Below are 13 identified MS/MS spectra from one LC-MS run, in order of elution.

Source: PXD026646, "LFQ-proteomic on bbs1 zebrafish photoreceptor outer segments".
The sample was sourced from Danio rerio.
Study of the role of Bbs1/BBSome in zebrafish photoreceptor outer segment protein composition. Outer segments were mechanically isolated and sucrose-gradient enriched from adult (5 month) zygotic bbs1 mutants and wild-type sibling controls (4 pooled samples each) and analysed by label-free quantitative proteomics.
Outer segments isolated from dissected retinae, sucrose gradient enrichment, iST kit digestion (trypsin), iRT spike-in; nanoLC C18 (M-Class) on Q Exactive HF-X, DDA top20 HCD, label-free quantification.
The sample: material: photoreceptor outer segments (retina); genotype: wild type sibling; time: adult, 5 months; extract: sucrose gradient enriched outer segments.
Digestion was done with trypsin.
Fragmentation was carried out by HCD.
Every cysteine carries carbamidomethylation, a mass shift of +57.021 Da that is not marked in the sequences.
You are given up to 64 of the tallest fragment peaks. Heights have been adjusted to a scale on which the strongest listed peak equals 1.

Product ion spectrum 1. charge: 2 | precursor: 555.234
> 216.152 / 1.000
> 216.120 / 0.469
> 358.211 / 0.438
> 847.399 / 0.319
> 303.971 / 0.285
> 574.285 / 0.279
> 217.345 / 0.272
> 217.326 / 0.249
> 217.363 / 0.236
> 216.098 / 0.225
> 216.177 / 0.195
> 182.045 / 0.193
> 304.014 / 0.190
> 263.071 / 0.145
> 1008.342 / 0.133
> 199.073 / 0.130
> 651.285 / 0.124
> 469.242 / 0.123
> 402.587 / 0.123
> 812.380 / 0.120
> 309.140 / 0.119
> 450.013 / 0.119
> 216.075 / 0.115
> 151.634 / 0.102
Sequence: DM(+15.99)CLSEPNK (confidence 90%)
Modifications: oxidation on M2 | Chemical formula: C43H72N12O18S2 | Observed mass: 1108.453 Da
Marked peaks:
199.073: b2-CH4SO
263.071: b2
358.211: y3
469.242: y4-H2O
574.285: y5
847.399: y7

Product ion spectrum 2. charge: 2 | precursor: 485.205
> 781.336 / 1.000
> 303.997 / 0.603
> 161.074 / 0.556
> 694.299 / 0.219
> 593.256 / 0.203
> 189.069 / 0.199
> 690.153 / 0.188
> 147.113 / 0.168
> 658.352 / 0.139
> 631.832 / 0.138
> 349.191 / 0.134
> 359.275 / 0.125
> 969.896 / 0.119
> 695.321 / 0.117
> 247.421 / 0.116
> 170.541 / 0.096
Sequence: GMSTEDAMK (confidence 99%)
Modifications: none | Chemical formula: C37H64N10O16S2 | Observed mass: 968.395 Da
Marked peaks:
147.113: y1
161.074: a2
189.069: b2
349.191: y3
593.256: y5
694.299: y6
781.336: y7

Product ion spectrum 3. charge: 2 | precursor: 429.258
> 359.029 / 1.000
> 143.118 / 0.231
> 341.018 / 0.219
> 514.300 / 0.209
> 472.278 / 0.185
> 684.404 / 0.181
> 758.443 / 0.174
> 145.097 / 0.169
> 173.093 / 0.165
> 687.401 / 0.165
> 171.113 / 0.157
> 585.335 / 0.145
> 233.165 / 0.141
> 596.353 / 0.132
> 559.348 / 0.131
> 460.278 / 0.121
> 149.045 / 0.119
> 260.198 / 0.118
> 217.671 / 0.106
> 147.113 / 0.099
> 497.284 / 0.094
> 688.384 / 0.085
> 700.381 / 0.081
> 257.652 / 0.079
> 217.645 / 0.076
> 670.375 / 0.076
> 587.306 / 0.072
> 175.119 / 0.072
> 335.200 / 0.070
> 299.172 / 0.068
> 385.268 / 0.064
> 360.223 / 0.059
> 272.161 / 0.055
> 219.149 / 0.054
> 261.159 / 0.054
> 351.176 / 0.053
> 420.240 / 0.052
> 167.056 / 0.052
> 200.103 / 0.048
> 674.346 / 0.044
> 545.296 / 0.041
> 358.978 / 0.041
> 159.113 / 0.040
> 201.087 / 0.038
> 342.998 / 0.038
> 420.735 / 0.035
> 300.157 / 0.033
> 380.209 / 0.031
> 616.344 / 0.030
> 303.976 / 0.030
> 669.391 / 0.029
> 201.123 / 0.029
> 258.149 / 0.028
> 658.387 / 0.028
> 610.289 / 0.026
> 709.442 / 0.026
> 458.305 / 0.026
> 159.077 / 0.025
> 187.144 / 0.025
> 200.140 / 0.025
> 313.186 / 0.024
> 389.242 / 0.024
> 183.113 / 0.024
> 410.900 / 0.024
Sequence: VAQVAEIK (confidence 99%)
Modifications: none | Chemical formula: C38H68N10O12 | Observed mass: 856.501 Da
Marked peaks:
143.118: a2
147.113: y1
171.113: b2
260.198: y2
299.172: b3
300.157: int(VAE)
335.200: y6-H2O^2
389.242: y3
460.278: y4
559.348: y5
669.391: y6-H2O
670.375: y6-NH3
687.401: y6
758.443: y7

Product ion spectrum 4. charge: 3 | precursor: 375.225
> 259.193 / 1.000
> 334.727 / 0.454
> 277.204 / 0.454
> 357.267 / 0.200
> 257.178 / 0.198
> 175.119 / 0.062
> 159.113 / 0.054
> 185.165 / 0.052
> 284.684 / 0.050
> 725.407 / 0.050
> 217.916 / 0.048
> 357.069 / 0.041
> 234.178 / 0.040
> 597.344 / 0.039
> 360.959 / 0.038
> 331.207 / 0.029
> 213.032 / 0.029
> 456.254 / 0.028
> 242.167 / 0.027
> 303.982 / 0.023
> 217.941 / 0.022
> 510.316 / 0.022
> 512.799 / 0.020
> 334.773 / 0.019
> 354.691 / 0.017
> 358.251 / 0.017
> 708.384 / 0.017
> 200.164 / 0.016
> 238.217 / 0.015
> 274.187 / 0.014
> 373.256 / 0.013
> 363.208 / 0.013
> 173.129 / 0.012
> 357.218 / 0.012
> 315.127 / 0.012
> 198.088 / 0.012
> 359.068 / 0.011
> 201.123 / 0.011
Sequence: VLSVQSHVVR (confidence 90%)
Modifications: none | Chemical formula: C49H86N16O14 | Observed mass: 1122.653 Da
Marked peaks:
175.119: y1
185.165: a2
274.187: y2
354.691: y6-NH3^2
363.208: y6^2
373.256: y3
456.254: y8^2
510.316: y4
512.799: y9^2
597.344: y5
708.384: y6-NH3
725.407: y6

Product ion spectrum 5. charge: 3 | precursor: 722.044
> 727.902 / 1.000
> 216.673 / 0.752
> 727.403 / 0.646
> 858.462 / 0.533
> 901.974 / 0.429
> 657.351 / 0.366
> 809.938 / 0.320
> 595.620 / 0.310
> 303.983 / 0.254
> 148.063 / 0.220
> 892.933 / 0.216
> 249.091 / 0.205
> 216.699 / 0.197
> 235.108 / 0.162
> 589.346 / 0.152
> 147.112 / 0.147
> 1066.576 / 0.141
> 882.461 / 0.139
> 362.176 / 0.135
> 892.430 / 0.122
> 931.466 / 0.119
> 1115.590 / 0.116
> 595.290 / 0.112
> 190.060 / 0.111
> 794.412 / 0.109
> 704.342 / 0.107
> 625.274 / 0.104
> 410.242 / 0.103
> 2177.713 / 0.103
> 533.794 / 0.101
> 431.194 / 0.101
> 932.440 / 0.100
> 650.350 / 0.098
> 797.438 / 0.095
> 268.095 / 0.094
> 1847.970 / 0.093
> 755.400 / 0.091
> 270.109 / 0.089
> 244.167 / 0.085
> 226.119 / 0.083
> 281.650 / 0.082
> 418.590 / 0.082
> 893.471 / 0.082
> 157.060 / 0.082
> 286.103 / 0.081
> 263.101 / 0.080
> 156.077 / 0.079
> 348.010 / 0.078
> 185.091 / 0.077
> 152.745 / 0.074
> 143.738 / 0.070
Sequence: M(+15.99)TISPPPETKPTLTPSPEPK (confidence 90%)
Modifications: oxidation on M1 | Chemical formula: C96H158N22O32S | Observed mass: 2163.110 Da
Marked peaks:
147.112: y1
185.091: b2-CH4SO
244.167: y2
249.091: b2
362.176: b3
431.194: b4-H2O
533.794: y10^2
650.350: int(PPPETK)
755.400: y7
809.938: y15^2
858.462: y16^2
893.471: y17-NH3^2
901.974: y17^2
1066.576: y10

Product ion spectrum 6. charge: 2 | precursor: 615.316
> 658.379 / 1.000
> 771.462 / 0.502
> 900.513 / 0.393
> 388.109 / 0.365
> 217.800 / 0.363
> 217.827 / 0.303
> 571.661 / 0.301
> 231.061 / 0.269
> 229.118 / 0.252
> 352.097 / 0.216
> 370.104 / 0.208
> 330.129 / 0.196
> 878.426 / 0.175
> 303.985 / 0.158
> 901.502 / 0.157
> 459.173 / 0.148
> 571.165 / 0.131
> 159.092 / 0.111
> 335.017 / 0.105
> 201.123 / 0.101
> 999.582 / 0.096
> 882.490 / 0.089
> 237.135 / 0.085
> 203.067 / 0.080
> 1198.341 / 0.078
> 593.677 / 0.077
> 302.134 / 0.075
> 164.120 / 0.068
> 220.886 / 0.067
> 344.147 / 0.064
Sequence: DDVELPTELAK (confidence 90%)
Modifications: none | Chemical formula: C53H88N12O21 | Observed mass: 1228.617 Da
Marked peaks:
201.123: y2-NH3
203.067: a2
229.118: int(VE)
231.061: b2
302.134: a3
330.129: b3
344.147: int(DVE)
459.173: b4
658.379: y6
771.462: y7
882.490: y8-H2O
900.513: y8
999.582: y9

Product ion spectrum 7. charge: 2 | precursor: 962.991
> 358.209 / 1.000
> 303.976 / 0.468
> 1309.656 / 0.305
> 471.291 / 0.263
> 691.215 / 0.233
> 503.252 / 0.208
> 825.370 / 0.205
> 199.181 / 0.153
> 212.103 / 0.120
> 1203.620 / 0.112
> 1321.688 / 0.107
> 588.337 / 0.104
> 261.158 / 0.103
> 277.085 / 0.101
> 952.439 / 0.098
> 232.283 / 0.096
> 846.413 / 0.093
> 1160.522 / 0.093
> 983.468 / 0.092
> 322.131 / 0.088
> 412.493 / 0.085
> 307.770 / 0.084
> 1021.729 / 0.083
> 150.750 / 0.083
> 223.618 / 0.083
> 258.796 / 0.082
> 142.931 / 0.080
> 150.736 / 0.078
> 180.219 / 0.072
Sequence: LIEM(+15.99)IGQEM(+15.99)TYLLPNK (confidence 90%)
Modifications: oxidation on M4 and oxidation on M9 | Chemical formula: C85H141N19O27S2 | Observed mass: 1923.967 Da
Marked peaks:
199.181: a2
212.103: int(PN)
261.158: y2
277.085: int(EM(+15.99))
358.209: y3
471.291: y4
503.252: b4
1160.522: b10-H2O
1309.656: y11

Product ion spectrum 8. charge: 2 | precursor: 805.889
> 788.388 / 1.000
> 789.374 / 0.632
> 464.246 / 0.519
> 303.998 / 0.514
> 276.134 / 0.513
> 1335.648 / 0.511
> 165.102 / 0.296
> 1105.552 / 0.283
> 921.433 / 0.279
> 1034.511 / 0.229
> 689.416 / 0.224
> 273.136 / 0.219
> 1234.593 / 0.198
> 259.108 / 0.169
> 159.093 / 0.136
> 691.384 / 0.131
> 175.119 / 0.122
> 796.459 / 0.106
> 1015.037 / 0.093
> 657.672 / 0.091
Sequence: FQTEALDDSGWTIK (confidence 90%)
Modifications: none | Chemical formula: C72H107N17O25 | Observed mass: 1609.763 Da
Marked peaks:
159.093: immonium W
259.108: b2-NH3
276.134: b2
691.384: y6
788.388: y7-H2O
789.374: y7-NH3
921.433: y8
1034.511: y9
1105.552: y10
1234.593: y11
1335.648: y12

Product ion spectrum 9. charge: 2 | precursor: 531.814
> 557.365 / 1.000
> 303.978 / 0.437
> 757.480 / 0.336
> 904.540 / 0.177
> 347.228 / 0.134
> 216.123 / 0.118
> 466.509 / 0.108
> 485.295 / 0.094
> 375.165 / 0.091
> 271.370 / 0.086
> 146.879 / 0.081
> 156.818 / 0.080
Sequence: GTFSIPISLK (confidence 90%)
Modifications: none | Chemical formula: C50H83N11O14 | Observed mass: 1061.613 Da
Marked peaks:
347.228: y3
375.165: b4-H2O
557.365: y5
757.480: y7
904.540: y8

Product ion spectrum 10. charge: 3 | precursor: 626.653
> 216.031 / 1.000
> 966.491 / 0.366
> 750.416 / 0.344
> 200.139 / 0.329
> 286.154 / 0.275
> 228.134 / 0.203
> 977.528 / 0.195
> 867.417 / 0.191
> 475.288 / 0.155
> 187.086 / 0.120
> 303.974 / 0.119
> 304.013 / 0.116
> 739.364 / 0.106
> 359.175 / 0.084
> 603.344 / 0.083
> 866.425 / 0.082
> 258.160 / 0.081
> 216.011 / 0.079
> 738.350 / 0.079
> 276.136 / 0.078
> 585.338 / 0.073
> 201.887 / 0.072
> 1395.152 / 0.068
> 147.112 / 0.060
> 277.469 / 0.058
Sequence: NLMAEENVNIFQSLQK (confidence 90%)
Modifications: none | Chemical formula: C81H132N22O27S | Observed mass: 1876.937 Da
Marked peaks:
147.112: y1
200.139: a2
228.134: b2
359.175: b3
475.288: y4
585.338: y5-H2O
603.344: y5
750.416: y6
977.528: y8

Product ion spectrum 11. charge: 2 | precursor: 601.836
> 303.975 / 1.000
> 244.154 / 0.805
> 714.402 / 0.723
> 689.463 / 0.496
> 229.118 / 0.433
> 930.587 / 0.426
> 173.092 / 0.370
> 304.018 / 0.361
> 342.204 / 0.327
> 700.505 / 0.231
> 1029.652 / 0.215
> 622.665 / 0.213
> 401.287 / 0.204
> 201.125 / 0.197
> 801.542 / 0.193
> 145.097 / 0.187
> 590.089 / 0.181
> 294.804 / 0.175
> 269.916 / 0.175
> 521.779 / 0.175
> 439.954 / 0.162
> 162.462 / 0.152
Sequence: LDLFPVELEK (confidence 90%)
Modifications: none | Chemical formula: C57H91N11O17 | Observed mass: 1201.657 Da
Marked peaks:
201.125: a2
229.118: b2
342.204: b3
714.402: y6

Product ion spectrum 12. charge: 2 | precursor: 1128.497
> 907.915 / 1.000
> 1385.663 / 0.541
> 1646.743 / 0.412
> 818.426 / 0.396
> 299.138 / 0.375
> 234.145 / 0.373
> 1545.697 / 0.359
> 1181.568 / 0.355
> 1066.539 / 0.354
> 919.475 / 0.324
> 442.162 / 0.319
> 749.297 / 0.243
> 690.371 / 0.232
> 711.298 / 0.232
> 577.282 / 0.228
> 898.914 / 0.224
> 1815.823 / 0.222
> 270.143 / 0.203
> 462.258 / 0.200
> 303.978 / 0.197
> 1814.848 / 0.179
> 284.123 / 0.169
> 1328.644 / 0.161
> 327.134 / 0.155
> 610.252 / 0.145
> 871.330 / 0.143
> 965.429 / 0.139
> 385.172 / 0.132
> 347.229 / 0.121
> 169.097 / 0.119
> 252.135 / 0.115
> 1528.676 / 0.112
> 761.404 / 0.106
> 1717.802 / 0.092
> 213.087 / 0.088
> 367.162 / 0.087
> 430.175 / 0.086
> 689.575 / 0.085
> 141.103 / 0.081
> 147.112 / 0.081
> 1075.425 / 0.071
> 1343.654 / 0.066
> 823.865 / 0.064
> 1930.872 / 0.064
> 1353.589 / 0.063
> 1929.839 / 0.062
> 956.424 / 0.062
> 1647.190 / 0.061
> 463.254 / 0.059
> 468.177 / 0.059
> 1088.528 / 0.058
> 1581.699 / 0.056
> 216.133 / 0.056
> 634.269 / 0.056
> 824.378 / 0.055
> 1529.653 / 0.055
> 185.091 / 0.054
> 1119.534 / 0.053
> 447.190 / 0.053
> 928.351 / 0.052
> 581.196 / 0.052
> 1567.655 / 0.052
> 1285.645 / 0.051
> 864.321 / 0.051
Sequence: YYDPATCGFDFTGALDDISK (confidence 99%)
Modifications: only the fixed ones | Chemical formula: C101H142N22O35S | Observed mass: 2254.979 Da
Marked peaks:
141.103: int(PA-CO)
147.112: y1
169.097: int(PA)
185.091: int(DP-CO)
213.087: int(DP)
216.133: y2-H2O
234.145: y2
252.135: int(PAT-H2O)
270.143: int(PAT)
284.123: int(DPA)
299.138: a2
327.134: b2
347.229: y3
385.172: int(DPAT)
430.175: int(PATC)
442.162: b3
447.190: int(YDPA)
462.258: y4
577.282: y5
610.252: b5
634.269: int(PATCGF)
690.371: y6
711.298: b6
761.404: y7
818.426: y8
823.865: y15^2
871.330: b7
898.914: y17-H2O^2
907.915: y17^2
919.475: y9
928.351: b8
956.424: y18-H2O^2
965.429: y18^2
1066.539: y10
1075.425: b9
1181.568: y11
1328.644: y12
1385.663: y13
1528.676: y14-NH3
1545.697: y14
1646.743: y15
1717.802: y16
1814.848: y17
1929.839: y18

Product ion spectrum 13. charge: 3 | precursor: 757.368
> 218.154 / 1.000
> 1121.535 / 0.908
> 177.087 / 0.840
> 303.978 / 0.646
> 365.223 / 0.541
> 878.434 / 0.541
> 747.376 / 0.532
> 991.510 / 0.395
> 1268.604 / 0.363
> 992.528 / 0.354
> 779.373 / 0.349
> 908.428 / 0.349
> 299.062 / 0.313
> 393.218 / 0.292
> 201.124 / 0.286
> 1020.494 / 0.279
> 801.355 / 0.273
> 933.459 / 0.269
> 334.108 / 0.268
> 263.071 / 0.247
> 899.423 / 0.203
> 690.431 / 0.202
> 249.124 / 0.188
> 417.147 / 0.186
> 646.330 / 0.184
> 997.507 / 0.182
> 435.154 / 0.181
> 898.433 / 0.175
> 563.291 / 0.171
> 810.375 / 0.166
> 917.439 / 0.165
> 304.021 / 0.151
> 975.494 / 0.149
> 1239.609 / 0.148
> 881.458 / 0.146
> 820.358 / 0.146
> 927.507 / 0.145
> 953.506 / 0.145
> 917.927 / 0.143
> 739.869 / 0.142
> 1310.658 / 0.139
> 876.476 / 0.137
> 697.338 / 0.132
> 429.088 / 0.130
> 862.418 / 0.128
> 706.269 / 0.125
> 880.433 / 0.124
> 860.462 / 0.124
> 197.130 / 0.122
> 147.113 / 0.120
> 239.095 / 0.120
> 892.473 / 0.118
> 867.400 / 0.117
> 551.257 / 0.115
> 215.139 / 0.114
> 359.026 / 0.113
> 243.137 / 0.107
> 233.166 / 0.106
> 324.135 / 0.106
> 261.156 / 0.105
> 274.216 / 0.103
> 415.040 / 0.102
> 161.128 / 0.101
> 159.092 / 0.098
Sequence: M(+15.99)DATAAELVEERDTALTFLSA (confidence 90%)
Modifications: oxidation on M1 | Chemical formula: C96H156N24O37S | Observed mass: 2269.082 Da
Marked peaks:
177.087: y2
263.071: b2
334.108: b3
417.147: b4-H2O
435.154: b4
706.269: b7
801.355: b8-H2O
810.375: b15^2
908.428: b17-H2O^2
917.439: b17^2